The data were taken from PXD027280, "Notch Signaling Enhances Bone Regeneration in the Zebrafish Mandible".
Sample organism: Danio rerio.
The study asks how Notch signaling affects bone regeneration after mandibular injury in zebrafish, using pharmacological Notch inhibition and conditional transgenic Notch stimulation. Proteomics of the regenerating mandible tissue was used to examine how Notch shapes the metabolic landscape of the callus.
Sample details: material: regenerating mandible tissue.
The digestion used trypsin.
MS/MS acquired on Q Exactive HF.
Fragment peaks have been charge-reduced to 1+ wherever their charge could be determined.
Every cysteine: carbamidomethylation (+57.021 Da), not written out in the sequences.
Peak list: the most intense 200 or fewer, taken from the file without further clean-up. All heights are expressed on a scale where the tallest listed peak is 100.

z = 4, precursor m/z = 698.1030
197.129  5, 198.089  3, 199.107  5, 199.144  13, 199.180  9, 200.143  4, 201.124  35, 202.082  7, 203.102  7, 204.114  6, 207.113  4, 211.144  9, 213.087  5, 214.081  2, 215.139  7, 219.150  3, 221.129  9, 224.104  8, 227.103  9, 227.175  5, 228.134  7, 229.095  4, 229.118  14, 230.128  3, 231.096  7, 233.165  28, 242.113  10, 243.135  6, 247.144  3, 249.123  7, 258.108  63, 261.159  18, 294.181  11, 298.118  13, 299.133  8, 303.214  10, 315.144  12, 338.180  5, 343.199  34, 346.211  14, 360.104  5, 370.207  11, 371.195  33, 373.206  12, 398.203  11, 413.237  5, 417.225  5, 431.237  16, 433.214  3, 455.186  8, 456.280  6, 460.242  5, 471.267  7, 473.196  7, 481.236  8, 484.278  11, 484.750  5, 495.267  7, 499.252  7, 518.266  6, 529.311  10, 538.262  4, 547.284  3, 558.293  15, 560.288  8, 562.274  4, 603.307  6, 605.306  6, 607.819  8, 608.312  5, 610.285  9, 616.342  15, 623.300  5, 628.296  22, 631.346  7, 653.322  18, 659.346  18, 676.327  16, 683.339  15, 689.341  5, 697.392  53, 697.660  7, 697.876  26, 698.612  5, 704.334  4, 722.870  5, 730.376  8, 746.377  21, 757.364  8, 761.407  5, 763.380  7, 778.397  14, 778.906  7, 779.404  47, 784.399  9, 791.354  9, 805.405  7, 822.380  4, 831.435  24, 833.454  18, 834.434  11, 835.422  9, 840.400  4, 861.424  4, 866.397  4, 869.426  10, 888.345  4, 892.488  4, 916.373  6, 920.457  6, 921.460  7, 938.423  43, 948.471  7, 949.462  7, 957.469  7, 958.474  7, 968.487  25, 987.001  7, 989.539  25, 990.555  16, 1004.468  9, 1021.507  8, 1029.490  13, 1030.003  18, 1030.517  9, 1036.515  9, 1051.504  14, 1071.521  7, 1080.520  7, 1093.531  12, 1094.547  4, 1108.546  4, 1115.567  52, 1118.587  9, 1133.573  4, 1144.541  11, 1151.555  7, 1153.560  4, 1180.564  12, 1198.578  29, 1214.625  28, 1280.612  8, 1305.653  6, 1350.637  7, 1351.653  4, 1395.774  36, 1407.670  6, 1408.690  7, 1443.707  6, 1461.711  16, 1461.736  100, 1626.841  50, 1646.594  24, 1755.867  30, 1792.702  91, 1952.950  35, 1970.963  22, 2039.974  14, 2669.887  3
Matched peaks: 294.181 y2 | 431.237 y3 | 560.288 y4 | 659.346 y5 | 730.376 y6 | 831.435 y7 | 968.487 y8 | 484.750 y8^2 | 1115.567 y9 | 558.293 y9^2 | 1214.625 y10 | 607.819 y10^2 | 778.397 y13^2 | 1626.841 y14 | 1755.867 y15 | 957.469 y17^2 | 1970.963 y18 | 1029.490 y19^2 | 1153.560 y21^2 | 258.108 b3 | 371.195 b4 | 484.278 b5 | 631.346 b6 | 805.405 y14-17^2 | 869.426 y15-18^2 | 920.457 y16-17^2 | 948.471 y17-18^2 | 1952.950 y18-18 | 2039.974 y19-18 | 1071.521 y20-17^2 | 1144.541 y21-18^2 | 1021.507 b20-18^2 | 343.199 a4 | 456.280 a5 | 202.082 int. SGG | 413.237 int. ADII
Call: AADIIFTSGGTEANNLVFHTAVEHFK 0.99
Explained intensity: 31%; Cleavages seen: 19 of 25; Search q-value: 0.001; Protein: Selenocysteine lyase isoform X1 (scly, A0AC58JRM4); Residues: 95-120; Residues whose order the peaks leave open: A1-D3, G10-T11, N14-L16, F25-K26